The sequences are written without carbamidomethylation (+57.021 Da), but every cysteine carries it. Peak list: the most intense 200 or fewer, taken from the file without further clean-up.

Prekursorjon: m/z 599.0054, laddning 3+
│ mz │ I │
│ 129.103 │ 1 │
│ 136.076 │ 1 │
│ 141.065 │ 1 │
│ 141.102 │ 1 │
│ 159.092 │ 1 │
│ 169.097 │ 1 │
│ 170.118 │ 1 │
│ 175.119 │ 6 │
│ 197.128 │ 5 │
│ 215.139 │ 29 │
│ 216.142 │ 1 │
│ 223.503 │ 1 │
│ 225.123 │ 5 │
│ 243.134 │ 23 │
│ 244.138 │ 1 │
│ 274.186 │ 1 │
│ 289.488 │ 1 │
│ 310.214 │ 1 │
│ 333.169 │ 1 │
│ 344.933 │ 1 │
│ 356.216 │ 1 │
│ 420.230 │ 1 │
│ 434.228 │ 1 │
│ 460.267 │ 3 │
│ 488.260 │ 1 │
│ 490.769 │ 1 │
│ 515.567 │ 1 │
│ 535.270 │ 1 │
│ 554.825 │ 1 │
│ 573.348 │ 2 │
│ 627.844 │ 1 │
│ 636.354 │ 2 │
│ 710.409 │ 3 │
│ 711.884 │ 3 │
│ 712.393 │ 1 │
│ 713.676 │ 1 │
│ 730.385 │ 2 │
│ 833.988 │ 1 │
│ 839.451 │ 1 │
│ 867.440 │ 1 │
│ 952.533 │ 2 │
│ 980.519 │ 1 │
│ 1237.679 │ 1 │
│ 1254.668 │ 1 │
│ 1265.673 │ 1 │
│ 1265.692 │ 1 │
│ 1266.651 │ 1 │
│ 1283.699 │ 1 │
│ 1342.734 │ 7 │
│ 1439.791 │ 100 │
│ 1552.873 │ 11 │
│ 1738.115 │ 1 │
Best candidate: ELIPAYRIEHIWVR (prob. 99%)
Elemental formula: C85H131N23O20 | Calculated mass: 1793.9941 Da | Explained intensity: 93% | Backbone bonds with an ion: 12 of 13 | Precursor neutral mass: 1793.994 Da
What each peak is:
m/z 136.076: imm Y
m/z 141.102: internal PA-CO
m/z 159.092: imm W
m/z 169.097: internal PA
m/z 175.119: y1
m/z 215.139: a2
m/z 216.142: a2 isotope
m/z 225.123: b2-H2O
m/z 243.134: b2
m/z 244.138: b2 isotope
m/z 274.186: y2
m/z 356.216: b3
m/z 420.230: y6++
m/z 460.267: y3
m/z 488.260: internal PAYR
m/z 554.825: y8++
m/z 573.348: y4
m/z 627.844: y9-NH3++
m/z 636.354: y9++
m/z 710.409: y5
m/z 711.884: y11-NH3++
m/z 730.385: internal PAYRIE
m/z 839.451: y6
m/z 952.533: y7
m/z 1254.668: y9-NH3
m/z 1342.734: y10
m/z 1439.791: y11
m/z 1552.873: y12

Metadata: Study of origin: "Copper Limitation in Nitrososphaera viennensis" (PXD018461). The biological material was derived from Nitrososphaera viennensis EN76. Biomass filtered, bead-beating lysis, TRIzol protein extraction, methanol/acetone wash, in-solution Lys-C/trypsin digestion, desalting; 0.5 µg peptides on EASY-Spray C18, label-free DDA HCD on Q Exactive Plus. Sample details: strain: EN76; material: cells; treatment: copper limitation (TETA chelator); time: 13 days; extract: TRIzol protein extract. Protein digestion was performed with trypsin. Acquisition instrument: Q Exactive Plus. Fragment peaks have been charge-reduced to 1+ wherever their charge could be determined.